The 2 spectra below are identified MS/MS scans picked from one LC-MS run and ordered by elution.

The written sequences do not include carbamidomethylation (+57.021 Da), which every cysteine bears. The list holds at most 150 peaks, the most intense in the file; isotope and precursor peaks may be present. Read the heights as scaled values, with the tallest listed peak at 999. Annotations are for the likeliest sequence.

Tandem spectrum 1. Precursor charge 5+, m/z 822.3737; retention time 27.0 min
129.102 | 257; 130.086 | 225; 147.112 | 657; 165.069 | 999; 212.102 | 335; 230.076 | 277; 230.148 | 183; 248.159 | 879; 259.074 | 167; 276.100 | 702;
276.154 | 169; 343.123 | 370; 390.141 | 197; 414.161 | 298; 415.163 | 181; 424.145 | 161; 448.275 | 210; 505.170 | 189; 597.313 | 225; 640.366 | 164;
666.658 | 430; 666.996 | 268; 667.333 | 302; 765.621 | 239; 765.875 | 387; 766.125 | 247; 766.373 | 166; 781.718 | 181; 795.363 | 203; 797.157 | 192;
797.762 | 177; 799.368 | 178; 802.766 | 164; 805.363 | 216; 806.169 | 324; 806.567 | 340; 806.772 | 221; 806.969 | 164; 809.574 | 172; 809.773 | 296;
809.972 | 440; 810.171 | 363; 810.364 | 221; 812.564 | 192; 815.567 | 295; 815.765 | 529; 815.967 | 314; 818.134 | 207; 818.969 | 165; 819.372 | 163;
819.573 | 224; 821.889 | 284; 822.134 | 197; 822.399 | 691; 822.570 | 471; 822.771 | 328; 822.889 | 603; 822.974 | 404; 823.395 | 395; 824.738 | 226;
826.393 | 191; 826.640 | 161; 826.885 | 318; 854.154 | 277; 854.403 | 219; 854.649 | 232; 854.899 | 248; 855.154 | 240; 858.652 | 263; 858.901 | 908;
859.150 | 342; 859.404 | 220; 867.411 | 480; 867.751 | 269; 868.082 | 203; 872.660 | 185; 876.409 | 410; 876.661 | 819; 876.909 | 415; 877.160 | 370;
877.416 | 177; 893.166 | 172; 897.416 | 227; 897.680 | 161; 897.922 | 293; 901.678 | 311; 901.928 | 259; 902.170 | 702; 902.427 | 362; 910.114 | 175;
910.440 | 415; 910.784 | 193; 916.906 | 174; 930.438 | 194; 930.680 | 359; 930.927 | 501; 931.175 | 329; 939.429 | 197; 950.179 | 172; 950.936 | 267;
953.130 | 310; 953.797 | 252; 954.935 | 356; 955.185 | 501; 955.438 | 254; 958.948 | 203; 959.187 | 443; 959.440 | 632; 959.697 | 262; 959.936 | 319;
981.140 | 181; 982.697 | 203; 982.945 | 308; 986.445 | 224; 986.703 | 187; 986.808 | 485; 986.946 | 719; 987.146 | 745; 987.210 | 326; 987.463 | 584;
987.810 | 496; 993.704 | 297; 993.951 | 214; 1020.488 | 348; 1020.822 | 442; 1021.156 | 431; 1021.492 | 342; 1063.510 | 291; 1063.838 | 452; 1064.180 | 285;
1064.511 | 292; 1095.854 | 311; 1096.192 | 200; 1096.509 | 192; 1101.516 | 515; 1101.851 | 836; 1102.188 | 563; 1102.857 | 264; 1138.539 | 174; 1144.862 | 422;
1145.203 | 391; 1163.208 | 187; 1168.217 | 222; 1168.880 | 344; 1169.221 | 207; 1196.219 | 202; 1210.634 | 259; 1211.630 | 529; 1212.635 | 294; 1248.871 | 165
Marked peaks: 147.112 [y1 +K] | 248.159 [y2 +T] | 448.275 [y4 +TV] | 666.658 [y16+++] | 867.411 [y21+++] | 910.114 [y22+++ +K] | 953.130 [y23+++ +E] | 986.808 [y24+++ +T] | 1020.488 [y25+++ +T] | 1063.510 [y26+++ +E] | 1101.516 [y27+++ +N] | 1168.217 [y29+++ +AE] | 276.100 [b2 +M(ox)Q] | 390.141 [b3 +N] | 505.170 [b4 +D] | 129.102 [y1-H2O] | 130.086 [y1-NH3] | 230.148 [y2-H2O] | 212.102 [b2-CH4SO] | 259.074 [b2-NH3] | 809.574 [prec-CH4SO^5] | 818.969 [prec-NH3^5] | 666.996 [y16+++ M+1] | 667.333 [y16+++ M+2] | 809.773 [prec-CH4SO^5 M+1] | 809.972 [prec-CH4SO^5 M+2] | 810.171 [prec-CH4SO^5 M+3] | 867.751 [y21+++ M+1] | 868.082 [y21+++ M+2] | 987.146 [y24+++ M+1] | 1020.822 [y25+++ M+1] | 1021.156 [y25+++ M+2] | 1021.492 [y25+++ M+3] | 1063.838 [y26+++ M+1] | 1064.180 [y26+++ M+2] | 1064.511 [y26+++ M+3] | 1101.851 [y27+++ M+1] | 1102.188 [y27+++ M+2]
Candidate: M(ox)QNDTAENETTEKEEKSESRQERYEIEETETVTK (prob. 0.90)

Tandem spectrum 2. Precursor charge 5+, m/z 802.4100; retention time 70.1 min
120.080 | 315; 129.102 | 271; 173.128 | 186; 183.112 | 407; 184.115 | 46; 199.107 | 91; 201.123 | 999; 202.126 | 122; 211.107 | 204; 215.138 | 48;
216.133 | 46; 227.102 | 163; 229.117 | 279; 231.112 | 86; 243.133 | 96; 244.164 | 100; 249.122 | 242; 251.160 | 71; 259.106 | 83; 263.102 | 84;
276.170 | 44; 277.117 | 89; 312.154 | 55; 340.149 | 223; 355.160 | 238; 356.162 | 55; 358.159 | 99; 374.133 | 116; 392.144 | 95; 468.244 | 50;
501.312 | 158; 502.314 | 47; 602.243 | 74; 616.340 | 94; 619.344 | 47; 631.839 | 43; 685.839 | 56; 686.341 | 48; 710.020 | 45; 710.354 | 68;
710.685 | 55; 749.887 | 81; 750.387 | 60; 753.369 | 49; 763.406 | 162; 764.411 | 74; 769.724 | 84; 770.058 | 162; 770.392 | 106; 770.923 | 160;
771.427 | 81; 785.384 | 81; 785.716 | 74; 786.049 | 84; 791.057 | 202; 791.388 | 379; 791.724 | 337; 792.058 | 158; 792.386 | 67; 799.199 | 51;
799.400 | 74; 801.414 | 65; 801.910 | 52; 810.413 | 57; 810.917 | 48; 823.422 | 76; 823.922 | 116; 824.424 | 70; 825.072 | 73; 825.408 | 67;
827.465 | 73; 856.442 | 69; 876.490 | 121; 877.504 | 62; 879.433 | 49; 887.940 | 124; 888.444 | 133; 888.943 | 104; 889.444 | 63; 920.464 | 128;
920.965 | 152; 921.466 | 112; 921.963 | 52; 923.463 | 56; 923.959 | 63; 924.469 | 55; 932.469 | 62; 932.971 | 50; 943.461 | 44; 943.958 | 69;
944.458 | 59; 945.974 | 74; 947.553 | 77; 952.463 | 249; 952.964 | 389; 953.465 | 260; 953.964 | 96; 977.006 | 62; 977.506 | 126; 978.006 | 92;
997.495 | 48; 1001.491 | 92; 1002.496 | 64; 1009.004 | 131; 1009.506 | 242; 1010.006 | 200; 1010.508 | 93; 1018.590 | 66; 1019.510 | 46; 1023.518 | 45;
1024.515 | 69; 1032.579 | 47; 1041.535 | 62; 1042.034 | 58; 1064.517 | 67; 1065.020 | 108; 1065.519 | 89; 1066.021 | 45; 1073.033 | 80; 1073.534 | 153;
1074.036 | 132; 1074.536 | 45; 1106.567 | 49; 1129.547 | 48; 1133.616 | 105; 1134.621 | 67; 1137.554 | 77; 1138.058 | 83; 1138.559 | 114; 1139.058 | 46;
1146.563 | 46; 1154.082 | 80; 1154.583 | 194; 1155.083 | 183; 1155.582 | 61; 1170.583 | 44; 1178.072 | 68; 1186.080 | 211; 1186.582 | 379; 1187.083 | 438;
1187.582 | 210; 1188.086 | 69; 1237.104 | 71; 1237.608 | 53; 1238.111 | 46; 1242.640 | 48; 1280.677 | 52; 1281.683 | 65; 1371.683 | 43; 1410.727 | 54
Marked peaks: 244.164 [y2 +PK] | 501.312 [y4 +RT] | 251.160 [y4++] | 616.340 [y5 +D] | 763.406 [y6 +F] | 876.490 [y7 +L] | 1023.518 [y8 +M(ox)] | 1170.583 [y9 +F] | 685.839 [y11++ +EA] | 749.887 [y12++ +K] | 823.422 [y13++ +F] | 887.940 [y14++ +E] | 952.463 [y15++ +E] | 1009.004 [y16++ +I] | 1073.033 [y17++ +Q] | 1137.554 [y18++ +E] | 1186.080 [y19++ +P] | 791.057 [y19+++] | 229.117 [b2 +EV] | 358.159 [b3 +E] | 932.469 [b16++] | 129.102 [y1-H2O] | 879.433 [y14-NH3++] | 920.464 [y15-CH4SO++] | 943.461 [y15-H2O++] | 943.958 [y15-NH3++] | 977.006 [y16-CH4SO++] | 1064.517 [y17-NH3++] | 1154.082 [y19-CH4SO++] | 211.107 [b2-H2O] | 340.149 [b3-H2O] | 602.243 [b5-H2O] | 1001.491 [b9-H2O] | 810.413 [b14-H2O++] | 923.463 [b16-H2O++] | 201.123 [a2] | 199.107 [TP internal] | 215.138 [IE-CO internal] | 216.133 [SK internal] | 227.102 [PE internal] | 231.112 [FT-H2O internal] | 243.133 [IE internal] | 249.122 [FT internal] | 259.106 [EF-H2O internal] | 263.102 [FD internal] | 276.170 [FK internal] | 277.117 [EF internal] | 355.160 [PEQ internal] | 374.133 [EFD-H2O internal] | 392.144 [EFD internal] | 468.244 [PEQI internal] | 120.080 [imm F] | 202.126 [a2 M+1] | 356.162 [PEQ internal M+1] | 502.314 [y4 M+1] | 686.341 [y11++ M+1] | 750.387 [y12++ M+1] | 764.411 [y6 M+1] | 791.388 [y19+++ M+1] | 791.724 [y19+++ M+2] | 792.058 [y19+++ M+3] | 810.917 [b14-H2O++ M+1] | 823.922 [y13++ M+1] | 824.424 [y13++ M+2] | 888.444 [y14++ M+1] | 888.943 [y14++ M+2] | 889.444 [y14++ M+3] | 920.965 [y15-CH4SO++ M+1] | 921.466 [y15-CH4SO++ M+2] | 921.963 [y15-CH4SO++ M+3] | 923.959 [b16-H2O++ M+1] | 924.469 [b16-H2O++ M+2] | 932.971 [b16++ M+1] | 944.458 [y15-NH3++ M+1] | 952.964 [y15++ M+1] | 953.465 [y15++ M+2] | 953.964 [y15++ M+3] | 977.506 [y16-CH4SO++ M+1] | 978.006 [y16-CH4SO++ M+2] | 1002.496 [b9-H2O M+1] | 1009.506 [y16++ M+1] | 1010.006 [y16++ M+2] | 1010.508 [y16++ M+3] | 1065.020 [y17-NH3++ M+1] | 1065.519 [y17-NH3++ M+2] | 1066.021 [y17-NH3++ M+3] | 1073.534 [y17++ M+1] | 1074.036 [y17++ M+2] | 1074.536 [y17++ M+3] | 1138.058 [y18++ M+1] | 1138.559 [y18++ M+2] | 1139.058 [y18++ M+3] | 1154.583 [y19-CH4SO++ M+1] | 1155.083 [y19-CH4SO++ M+2] | 1155.582 [y19-CH4SO++ M+3] | 1186.582 [y19++ M+1] | 1187.083 [y19++ M+2] | 1187.582 [y19++ M+3]
Candidate: EVEFDASKIKIEFTPEQIEEFKEAFM(ox)LFDRTPK (prob. 0.99)

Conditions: The biological material was derived from Homo sapiens. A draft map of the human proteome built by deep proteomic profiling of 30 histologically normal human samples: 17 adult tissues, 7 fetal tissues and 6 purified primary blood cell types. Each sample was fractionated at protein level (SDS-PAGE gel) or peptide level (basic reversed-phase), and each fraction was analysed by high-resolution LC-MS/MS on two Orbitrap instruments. The protease used was trypsin. Fragmentation | HCD.